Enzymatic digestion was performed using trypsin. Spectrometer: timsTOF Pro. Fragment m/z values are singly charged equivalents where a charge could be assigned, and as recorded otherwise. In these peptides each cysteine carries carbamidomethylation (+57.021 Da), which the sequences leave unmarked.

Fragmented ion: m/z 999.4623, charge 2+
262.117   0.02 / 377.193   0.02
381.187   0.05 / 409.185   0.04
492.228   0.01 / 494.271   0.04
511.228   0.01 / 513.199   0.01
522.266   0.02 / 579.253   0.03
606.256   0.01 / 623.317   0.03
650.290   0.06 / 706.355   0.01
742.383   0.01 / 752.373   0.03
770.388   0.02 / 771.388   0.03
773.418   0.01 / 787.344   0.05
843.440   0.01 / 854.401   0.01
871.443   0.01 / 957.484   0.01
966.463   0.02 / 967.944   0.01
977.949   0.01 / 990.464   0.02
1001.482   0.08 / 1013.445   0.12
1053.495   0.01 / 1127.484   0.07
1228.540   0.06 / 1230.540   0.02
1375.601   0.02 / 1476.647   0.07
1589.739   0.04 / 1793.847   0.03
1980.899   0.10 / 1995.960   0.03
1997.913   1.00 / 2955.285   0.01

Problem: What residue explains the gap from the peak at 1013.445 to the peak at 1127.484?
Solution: The peaks are 114.039 apart, matching asparagine (N) with residue mass 114.043.

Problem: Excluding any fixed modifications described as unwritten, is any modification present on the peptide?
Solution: Modifications to report: none.

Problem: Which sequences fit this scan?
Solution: GFGFITFTNPEHASDAMR - 99%

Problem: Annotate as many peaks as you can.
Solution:
262.12 → b3
377.19 → y3
381.19 → a4
409.19 → b4
492.23 → y4
494.27 → a5
522.27 → b5
579.25 → y5
606.26 → y11-NH3²⁺
623.32 → b6
650.29 → y6
752.37 → b7-H2O
770.39 → b7
787.34 → y7
843.44 → a8
871.44 → b8
990.46 → p-H2O²⁺
1013.45 → y9
1127.48 → y10
1228.54 → y11
1375.60 → y12
1476.65 → y13
1589.74 → y14
1793.85 → y16
1997.91 → p

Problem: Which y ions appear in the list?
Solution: y3, y4, y5, y6, y7, y9, y10, y11, y12, y13, y14 and y16.

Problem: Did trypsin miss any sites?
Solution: No missed sites.

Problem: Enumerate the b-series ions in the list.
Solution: b3, b4, b5, b6, b7 and b8.

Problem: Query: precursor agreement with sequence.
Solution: Calculated m/z 999.4623 implies an error of 0.0 ppm.